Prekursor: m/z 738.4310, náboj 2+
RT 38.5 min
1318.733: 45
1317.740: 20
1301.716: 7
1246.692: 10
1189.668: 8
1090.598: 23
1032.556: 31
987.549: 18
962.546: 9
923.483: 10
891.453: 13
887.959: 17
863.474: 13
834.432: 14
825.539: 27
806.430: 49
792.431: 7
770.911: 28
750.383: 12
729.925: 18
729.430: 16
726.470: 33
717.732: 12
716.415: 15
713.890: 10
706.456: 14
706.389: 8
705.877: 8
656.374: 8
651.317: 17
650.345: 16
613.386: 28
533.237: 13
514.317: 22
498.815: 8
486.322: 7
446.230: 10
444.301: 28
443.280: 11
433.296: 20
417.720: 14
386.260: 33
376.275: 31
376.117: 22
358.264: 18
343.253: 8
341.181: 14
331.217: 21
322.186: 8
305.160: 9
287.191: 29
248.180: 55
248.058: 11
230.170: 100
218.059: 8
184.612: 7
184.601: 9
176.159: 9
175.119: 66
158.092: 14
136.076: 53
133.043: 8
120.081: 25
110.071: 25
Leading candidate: [+229.1629]-GVGAVLVGGNTFR
Chance of being right: 99%
Mods: a TMT 6/10/11-plex tag on the N-terminus
Elemental formula: C63[13C]4H111N18[15N]O18
Theoretical neutral mass: 1474.8459 Da
Mass error: +1.0 ppm
Neutral mass: 1474.847 Da
Residues whose order the peaks leave open: G8-T11
Ions assigned:
175.119,y1 +R
322.186,y2 +F
651.317,y6
750.383,y7 +V
863.474,y8 +L
962.546,y9 +V
1090.598,y11 +GA
1189.668,y12 +V
287.191,b1 +[+229.1629]-G
386.260,b2 +V
443.280,b3 +G
514.317,b4 +A
613.386,b5 +V
726.470,b6 +L
825.539,b7 +V
158.092,y1-NH3
305.160,y2-NH3
358.264,a2
486.322,a4
729.430,precursor-H2O(2+)
120.081,imm(F)
230.170,tag ion

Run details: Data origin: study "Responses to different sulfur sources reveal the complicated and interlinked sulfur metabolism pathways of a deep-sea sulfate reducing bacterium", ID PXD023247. Source species: Oceanidesulfovibrio marinus. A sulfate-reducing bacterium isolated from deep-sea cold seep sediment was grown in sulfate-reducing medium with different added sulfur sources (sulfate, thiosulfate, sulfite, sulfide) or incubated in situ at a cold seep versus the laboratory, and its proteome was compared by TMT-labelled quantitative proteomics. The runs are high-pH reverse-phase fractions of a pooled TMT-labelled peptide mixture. Experimental condition: run type: fraction series; strain: CS1; material: cells. The sample was digested using trypsin. The spectra come from Q Exactive Plus, and fragmentation was by HCD.